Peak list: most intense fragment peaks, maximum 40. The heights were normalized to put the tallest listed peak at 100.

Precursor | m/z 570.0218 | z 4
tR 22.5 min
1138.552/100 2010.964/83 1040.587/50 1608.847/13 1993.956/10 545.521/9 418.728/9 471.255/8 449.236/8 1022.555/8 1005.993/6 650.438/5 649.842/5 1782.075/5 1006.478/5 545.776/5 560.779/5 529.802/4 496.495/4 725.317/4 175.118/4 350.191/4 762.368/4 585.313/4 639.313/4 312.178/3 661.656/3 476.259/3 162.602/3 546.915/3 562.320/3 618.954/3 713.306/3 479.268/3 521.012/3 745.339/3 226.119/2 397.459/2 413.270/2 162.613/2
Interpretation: VPS[Phospho]KEDDKEIDLEHLHHR
Probability: 90%
Mods: phosphorylation on S3
Formula: C94H150N29O35P
Precursor error: -0.3 ppm
Explained intensity: 15%
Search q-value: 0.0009
Observed mass: 2276.058 Da
Peak assignments: {"175.118": "y1", "312.178": "y2", "449.236": "y3", "562.320": "y4", "350.191": "y5++", "471.255": "y7++", "585.313": "y9++", "649.842": "y10++", "476.259": "y11+++", "725.317": "b12++", "545.521": "prec-H3PO4++++", "545.776": "prec-H3PO4++++ isotope"}

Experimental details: Material from Carassius carassius was analysed. The sample: material: brain; extract: phosphopeptides (TiO2 enrichment). Proteins were subjected to digestion with trypsin. Instrument: Q Exactive.